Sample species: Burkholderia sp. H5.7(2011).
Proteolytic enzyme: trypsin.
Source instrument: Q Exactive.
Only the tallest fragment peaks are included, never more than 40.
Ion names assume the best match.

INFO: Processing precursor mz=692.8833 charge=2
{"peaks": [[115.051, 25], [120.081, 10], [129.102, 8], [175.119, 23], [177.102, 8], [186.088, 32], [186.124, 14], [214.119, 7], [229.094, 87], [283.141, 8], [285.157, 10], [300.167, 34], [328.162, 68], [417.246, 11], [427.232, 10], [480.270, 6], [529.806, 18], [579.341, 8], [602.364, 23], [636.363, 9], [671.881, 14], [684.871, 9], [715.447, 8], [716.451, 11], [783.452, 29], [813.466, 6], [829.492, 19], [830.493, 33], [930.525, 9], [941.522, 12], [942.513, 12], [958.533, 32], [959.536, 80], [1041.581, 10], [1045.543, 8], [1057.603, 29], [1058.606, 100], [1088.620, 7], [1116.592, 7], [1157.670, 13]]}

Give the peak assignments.
229.094 [b2]; 328.162 [b3]; 300.167 [a3]; 958.533 [y8]; 1057.603 [y9]; 115.051 [b1]; 175.119 [y1]; 602.364 [y5]; 829.492 [y7]; 186.124 [internal-GK]; 417.246 [y3]; 427.232 [b4]; 285.157 [internal-NLG]; 715.447 [y6]; 214.119 [internal-NV]

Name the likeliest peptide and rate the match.
(carb)-ANVVENLGKLER (highly likely)

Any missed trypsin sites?
1; cleavage was missed after K9.

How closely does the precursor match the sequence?
Theoretical m/z 692.8808; mass error +3.6 ppm.